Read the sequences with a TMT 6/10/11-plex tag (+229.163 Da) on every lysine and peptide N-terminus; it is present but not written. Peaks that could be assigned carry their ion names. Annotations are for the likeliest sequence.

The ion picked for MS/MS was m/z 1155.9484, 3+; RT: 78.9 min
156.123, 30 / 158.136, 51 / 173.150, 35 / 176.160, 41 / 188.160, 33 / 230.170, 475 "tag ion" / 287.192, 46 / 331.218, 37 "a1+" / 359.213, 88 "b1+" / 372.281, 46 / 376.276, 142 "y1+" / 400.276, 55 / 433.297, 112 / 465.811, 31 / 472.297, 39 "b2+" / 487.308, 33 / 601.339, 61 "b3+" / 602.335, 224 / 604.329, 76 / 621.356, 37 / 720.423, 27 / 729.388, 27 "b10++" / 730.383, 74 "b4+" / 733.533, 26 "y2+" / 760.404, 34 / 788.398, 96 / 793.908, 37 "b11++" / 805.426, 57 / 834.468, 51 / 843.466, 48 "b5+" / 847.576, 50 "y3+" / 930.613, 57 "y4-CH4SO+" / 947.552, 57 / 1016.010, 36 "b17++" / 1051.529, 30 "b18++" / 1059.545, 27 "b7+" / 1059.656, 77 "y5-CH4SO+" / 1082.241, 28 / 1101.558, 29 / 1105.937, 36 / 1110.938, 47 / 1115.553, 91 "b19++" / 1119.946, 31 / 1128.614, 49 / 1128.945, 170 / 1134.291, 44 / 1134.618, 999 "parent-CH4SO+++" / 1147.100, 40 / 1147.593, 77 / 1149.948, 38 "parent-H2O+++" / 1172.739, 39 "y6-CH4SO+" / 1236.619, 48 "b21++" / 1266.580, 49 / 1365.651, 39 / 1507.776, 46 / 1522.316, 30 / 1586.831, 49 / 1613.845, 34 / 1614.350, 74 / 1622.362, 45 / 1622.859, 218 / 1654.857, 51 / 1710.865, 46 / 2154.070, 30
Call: ELEEISERLEEAGGATSAQIEM[Oxidation]NKK
Conf.: 0.99
Elemental formula: C138[13C]12H252N35[15N]3O52S | Monoisotopic mass: 3464.8277 Da | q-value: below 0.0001 | Precursor neutral mass: 3464.823 Da

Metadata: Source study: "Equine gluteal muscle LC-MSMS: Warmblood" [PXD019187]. The biological source of the sample is Equus caballus. Recorded for this sample: strain: Warmblood; material: gluteus medius muscle; mixed groups: myofibrillar myopathy and control horses in one TMT10 set; extract: RIPA buffer protein extract, tryptic peptides. Enzyme: trypsin. The measurements were made on Q Exactive HF.